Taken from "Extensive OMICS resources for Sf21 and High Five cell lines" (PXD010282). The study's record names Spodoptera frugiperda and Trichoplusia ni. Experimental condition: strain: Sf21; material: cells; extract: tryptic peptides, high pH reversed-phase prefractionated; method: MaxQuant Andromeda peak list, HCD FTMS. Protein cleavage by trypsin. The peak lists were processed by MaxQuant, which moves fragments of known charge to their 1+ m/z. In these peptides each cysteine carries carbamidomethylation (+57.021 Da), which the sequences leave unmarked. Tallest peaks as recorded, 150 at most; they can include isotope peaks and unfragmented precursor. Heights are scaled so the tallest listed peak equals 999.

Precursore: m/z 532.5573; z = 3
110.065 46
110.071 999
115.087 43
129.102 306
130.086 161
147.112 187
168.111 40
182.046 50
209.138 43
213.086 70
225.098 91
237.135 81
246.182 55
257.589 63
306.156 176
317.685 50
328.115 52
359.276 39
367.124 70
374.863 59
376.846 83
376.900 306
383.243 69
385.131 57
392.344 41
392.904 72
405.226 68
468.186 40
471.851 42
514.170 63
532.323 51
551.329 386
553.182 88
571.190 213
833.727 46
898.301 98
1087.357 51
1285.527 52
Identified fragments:
110.071,immonium H
129.102,y1-H2O
130.086,y1-NH3
147.112,y1
209.138,int HV-CO
213.086,int PD
225.098,b2
237.135,int HV
246.182,y2
257.589,b4++
306.156,int PAH
328.115,int PDD
367.124,b3-H2O
383.243,y3
385.131,b3
405.226,int PAHV
514.170,b4
551.329,y5
553.182,b5-H2O
571.190,b5
898.301,b8
Peptide call: HSCEGPDDM(+15.99)PAHVK
Est. probability: 0.99
Mods: oxidation on M9
Chemical formula: C64H98N20O24S2
Calculated monoisotopic mass: 1594.6504 Da
Precursor mass error: -0.2 ppm
Share of listed intensity explained: 75%
Backbone bonds with an ion: 9 of 13